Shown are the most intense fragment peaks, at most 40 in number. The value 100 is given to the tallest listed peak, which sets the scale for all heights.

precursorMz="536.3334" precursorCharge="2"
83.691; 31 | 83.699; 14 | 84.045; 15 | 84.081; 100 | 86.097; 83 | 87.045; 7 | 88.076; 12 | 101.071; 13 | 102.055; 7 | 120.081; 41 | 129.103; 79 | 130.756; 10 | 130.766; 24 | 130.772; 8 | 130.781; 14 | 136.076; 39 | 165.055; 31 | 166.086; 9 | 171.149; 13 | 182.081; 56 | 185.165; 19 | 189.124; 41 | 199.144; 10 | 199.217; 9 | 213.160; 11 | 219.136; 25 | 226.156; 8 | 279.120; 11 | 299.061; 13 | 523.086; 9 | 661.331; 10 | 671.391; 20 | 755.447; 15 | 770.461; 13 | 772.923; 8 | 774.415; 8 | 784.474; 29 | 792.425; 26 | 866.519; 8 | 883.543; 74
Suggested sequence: KPMKSVLVVA 0.90
PTMs: none | Precursor mass error: +0.1 ppm | Bonds covered: 4 of 9 | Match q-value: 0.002
Ion assignments:
189.124 → y2
226.156 → b2
671.391 → b6
784.474 → b7
883.543 → b8
866.519 → b8-17
84.081 → imm. K-17
86.097 → imm. L/I

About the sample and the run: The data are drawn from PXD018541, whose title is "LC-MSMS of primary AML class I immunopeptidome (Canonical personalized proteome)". In terms of species, the sample is from Homo sapiens. Conditions of this sample: material: leukemic blasts; clinical group: acute myeloid leukemia; extract: MHC class I peptides. Prep note: protease digestion skipped. The instrument was Q Exactive HF.